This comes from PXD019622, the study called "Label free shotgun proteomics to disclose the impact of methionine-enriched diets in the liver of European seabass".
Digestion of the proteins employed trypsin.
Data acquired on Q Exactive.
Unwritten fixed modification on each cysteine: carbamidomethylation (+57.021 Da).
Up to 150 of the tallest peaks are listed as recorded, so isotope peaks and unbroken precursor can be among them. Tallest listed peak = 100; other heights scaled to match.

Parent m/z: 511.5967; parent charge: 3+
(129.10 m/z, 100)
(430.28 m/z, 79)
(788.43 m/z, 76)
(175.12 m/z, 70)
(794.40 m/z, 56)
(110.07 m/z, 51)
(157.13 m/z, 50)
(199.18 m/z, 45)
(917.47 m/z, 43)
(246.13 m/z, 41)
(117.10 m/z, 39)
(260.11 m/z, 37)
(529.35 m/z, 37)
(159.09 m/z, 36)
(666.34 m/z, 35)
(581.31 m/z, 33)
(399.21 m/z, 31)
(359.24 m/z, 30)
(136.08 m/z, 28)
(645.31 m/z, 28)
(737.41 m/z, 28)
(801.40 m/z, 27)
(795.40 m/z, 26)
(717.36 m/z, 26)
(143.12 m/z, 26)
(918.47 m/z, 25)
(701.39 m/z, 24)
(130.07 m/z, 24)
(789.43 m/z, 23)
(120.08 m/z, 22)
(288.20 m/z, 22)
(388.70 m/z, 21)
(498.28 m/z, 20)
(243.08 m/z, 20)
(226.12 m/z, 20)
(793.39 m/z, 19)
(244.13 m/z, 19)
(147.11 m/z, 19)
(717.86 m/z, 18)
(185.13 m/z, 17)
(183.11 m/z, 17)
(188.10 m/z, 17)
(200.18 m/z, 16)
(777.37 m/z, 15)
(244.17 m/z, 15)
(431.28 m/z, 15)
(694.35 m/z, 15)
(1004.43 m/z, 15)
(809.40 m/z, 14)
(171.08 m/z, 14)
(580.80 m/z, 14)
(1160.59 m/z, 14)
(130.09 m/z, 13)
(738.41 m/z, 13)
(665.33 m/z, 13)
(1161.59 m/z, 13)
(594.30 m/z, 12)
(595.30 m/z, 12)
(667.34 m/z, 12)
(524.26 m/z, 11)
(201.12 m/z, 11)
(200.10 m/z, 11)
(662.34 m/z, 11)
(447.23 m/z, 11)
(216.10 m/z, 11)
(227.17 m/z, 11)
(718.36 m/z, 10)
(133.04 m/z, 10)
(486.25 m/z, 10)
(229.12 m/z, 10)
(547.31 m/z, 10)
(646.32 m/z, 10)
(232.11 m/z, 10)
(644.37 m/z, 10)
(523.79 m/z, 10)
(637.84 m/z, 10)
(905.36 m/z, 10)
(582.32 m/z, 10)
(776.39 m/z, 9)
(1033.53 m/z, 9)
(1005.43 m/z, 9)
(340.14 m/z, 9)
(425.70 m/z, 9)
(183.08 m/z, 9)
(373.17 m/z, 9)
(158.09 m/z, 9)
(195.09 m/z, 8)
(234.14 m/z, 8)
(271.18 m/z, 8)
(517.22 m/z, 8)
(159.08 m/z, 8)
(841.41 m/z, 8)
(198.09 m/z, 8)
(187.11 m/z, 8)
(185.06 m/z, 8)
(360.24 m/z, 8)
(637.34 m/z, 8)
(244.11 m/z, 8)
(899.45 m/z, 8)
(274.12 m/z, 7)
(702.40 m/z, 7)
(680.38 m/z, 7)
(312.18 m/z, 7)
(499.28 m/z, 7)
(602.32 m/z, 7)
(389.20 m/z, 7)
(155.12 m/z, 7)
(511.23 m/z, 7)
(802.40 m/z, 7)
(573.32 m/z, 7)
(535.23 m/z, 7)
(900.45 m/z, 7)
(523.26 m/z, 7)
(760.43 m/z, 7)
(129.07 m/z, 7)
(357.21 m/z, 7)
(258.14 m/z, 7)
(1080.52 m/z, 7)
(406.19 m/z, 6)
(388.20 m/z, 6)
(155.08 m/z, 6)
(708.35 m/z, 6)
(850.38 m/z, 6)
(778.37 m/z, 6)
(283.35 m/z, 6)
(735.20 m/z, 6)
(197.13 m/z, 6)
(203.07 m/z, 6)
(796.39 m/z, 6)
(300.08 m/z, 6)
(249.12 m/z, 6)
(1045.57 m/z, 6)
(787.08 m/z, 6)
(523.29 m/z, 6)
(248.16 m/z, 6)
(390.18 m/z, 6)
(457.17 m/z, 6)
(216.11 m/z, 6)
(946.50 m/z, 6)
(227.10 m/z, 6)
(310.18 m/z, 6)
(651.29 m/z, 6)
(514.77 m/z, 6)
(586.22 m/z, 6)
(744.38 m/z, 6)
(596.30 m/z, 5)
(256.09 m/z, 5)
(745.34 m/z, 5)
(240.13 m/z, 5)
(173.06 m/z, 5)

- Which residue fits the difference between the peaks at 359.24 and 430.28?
  The spacing of 71.04 matches alanine (A), whose residue mass is 71.04.

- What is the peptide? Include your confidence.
  VCIDKESGDVAAIR
Conf.: almost certain

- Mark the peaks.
  133.04 imm. C(cam)
158.09 y1-NH3
175.12 y1
232.11 a2
260.11 b2
271.18 y2-NH3
288.20 y2
357.21 IDK internal
359.24 y3
360.24 y3 iso1
373.17 DKE internal
430.28 y4
431.28 y4 iso1
486.25 IDKE internal
514.77 y10-NH3++
523.29 y10++
529.35 y5
580.80 y11++
637.34 y12++
637.84 y12++ iso1
644.37 y6
701.39 y7
702.40 y7 iso1
708.35 y13-H2O++
717.36 y13++
717.86 y13++ iso1
718.36 y13++ iso2
788.43 y8
789.43 y8 iso1
899.45 y9-H2O
900.45 y9-H2O iso1
917.47 y9
918.47 y9 iso1
1004.43 b9
1005.43 b9 iso1
1045.57 y10
1160.59 y11
1161.59 y11 iso1